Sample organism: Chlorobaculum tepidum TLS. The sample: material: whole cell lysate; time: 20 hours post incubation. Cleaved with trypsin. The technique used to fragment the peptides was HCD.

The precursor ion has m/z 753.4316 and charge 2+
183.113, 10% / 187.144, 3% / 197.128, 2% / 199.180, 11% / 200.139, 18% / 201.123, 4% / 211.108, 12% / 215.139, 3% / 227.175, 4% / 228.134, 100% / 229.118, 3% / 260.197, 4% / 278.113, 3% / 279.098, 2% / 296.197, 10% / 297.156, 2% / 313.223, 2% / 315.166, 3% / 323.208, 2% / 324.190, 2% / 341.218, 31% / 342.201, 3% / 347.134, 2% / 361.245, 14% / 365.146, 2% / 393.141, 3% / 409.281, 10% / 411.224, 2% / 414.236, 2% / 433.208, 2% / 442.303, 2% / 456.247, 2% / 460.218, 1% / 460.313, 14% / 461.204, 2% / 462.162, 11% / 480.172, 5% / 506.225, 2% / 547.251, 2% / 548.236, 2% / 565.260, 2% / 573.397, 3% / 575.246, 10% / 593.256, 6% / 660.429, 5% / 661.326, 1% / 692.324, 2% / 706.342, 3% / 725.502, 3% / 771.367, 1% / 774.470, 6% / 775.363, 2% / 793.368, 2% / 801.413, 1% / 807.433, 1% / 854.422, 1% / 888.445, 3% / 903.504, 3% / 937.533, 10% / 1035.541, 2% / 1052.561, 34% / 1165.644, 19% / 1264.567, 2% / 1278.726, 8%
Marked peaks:
260.197: y2
361.245: y3
460.313: y4
573.397: y5
660.429: y6
774.470: y7
937.533: y8
1052.561: y9
1165.644: y10
1278.726: y11
228.134: b2
341.218: b3
442.303: y4-H2O
1035.541: y9-NH3
211.108: b2-NH3
323.208: b3-H2O
324.190: b3-NH3
200.139: a2
313.223: a3
183.113: internal SI-H2O
187.144: internal TL-CO
197.128: internal TL-H2O
199.180: internal LI-CO
201.123: internal SI
215.139: internal TL
227.175: internal LI
229.118: internal ID
278.113: internal YN
279.098: internal DY
297.156: internal NSI-H2O
315.166: internal NSI
342.201: internal LID
347.134: internal YNS-H2O
365.146: internal YNS
393.141: internal DYN
414.236: internal NSIV
456.247: internal NLID
480.172: internal DYNS
506.225: internal IDYN
Candidate: INLIDYNSIVTLK
Conf.: very high
Chemical formula: C69H116N16O21
Bond coverage: 10 of 12
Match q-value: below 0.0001
Species: Chlorobaculum tepidum